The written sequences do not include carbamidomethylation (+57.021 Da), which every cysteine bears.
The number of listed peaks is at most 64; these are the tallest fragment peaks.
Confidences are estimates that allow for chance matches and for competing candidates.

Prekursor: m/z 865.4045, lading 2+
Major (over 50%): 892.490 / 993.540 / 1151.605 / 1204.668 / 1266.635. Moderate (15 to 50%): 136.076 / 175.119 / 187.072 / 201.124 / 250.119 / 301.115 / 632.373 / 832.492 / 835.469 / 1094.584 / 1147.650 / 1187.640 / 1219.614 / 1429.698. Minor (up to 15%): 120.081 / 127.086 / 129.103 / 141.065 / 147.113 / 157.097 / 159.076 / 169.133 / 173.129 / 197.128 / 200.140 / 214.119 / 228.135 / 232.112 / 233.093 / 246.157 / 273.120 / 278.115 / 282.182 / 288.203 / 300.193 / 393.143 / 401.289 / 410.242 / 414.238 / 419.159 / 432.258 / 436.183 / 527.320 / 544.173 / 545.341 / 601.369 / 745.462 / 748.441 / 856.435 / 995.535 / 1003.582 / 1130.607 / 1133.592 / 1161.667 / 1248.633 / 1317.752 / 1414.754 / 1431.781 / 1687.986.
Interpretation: GENYDGTTGSFAELLR
How sure: confident
Modifications: none
Molecular formula: C74H112N20O28
Theoretical neutral mass: 1728.7955 Da
Precursor error: -0.6 ppm
Explained intensity: 58%
Backbone bonds with an ion: 13 of 15
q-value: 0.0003
Protein match: tRNA-2-methylthio-N(6)-dimethylallyladenosine synthase (miaB, A0A2J0NT78)
Position in protein: 208-223
Organism: Enterobacter cloacae
Residues the ladder does not order: G1-E2, A12-E13
Ion assignments:
  1266.635 y12
  1151.605 y11
  993.540 y9
  892.490 y8
  301.115 b3
  136.076 imm Y
  175.119 y1
  1094.584 y10
  187.072 b2
  1429.698 y13
  250.119 int(NY-CO)
  835.469 y7
  748.441 y6
  401.289 y3
  601.369 y5
  278.115 int(NY)
  159.076 a2
  1248.633 y12-H2O
  288.203 y2
  120.081 imm F
  393.143 int(NYD)
  273.120 a3
  1133.592 y11-H2O

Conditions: The sample material stems from Enterobacter cloacae. Sample details: strain: ATCC 23355; material: cell lysate; extract: streptavidin enrichment of click-labelled proteins. The digesting enzyme was trypsin. What were the spectra measured on? Q Exactive Plus. Note that fragments of known charge are reported as if singly charged.